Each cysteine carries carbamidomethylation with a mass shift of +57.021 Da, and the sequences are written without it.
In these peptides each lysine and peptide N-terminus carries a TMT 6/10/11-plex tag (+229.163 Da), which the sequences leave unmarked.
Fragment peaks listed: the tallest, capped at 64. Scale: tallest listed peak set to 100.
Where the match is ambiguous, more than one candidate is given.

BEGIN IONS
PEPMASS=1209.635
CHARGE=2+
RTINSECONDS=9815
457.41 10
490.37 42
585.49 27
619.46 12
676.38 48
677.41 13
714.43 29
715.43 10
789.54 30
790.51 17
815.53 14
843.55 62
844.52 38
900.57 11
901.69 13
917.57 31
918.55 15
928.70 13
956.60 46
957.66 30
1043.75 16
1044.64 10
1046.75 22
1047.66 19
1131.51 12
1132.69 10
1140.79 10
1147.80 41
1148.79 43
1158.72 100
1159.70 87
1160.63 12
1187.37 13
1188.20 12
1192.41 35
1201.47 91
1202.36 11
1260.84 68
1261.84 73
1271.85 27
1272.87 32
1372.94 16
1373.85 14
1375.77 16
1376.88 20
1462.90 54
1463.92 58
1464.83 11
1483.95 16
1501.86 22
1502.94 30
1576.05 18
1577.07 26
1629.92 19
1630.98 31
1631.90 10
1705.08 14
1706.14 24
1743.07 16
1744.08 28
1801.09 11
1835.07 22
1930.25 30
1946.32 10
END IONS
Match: NLQEEISDLTEQLGEGGK
Match confidence: 99%
Modified residues: only the fixed ones
Theoretical neutral mass: 2417.2691 Da
Matched intensity: 65%
Bond coverage: 14 of 17
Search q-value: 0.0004
What each peak is:
- 457.41: b2
- 490.37: y3
- 585.49: b3
- 619.46: y4
- 676.38: y5
- 677.41: y5+i
- 714.43: b4
- 715.43: b4+i
- 789.54: y6
- 790.51: y6+i
- 815.53: a5
- 843.55: b5
- 844.52: b5+i
- 900.57: y7-17
- 917.57: y7
- 918.55: y7+i
- 928.70: a6
- 956.60: b6
- 957.66: b6+i
- 1043.75: b7
- 1044.64: b7+i
- 1046.75: y8
- 1140.79: b8-18
- 1147.80: y9
- 1158.72: b8
- 1159.70: b8+i
- 1260.84: y10
- 1271.85: b9
- 1372.94: b10
- 1373.85: b10+i
- 1375.77: y11
- 1462.90: y12
- 1463.92: y12+i
- 1483.95: b11-18
- 1501.86: b11
- 1576.05: y13
- 1629.92: b12
- 1705.08: y14
- 1743.07: b13

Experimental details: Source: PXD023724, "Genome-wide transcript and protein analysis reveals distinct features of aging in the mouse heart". Taxonomy: Mus musculus. Sample details: strain: Diversity Outbred; material: heart; mixed in run: 10 mice of ages 6, 12 and 18 months, both sexes. Peptides were produced with trypsin as the protease. The instrument was Orbitrap Fusion, and the fragmentation method was CID. Low-resolution MS/MS; allow 0.5 m/z on fragment masses.